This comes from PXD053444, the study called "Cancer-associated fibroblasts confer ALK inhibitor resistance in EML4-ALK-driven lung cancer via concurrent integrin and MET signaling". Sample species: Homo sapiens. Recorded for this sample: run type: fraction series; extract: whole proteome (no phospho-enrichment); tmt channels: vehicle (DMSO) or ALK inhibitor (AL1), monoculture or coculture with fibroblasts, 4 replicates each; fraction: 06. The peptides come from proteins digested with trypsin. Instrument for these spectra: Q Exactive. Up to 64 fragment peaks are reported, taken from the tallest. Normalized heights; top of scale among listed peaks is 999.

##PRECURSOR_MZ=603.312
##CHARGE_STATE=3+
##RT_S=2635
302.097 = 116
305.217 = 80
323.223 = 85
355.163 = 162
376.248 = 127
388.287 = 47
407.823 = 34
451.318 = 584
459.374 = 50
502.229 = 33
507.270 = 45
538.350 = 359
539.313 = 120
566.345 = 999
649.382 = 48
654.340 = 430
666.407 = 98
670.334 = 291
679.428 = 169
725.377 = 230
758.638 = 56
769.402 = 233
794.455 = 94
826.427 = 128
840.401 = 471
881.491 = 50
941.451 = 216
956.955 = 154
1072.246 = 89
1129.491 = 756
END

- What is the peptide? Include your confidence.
  (tmtpro)-AYDADSSDIDK(tmtpro)
Confidence in the match: confident, 99%
Competing matches: nothing close

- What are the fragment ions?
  {"int. DAD": 302.097, "b1": 376.248, "y1": 451.318, "b2": 539.313, "y2": 566.345, "b3": 654.340, "y3": 679.428, "b4": 725.377, "y4": 794.455, "b5": 840.401, "y5": 881.491, "b8": 1129.491}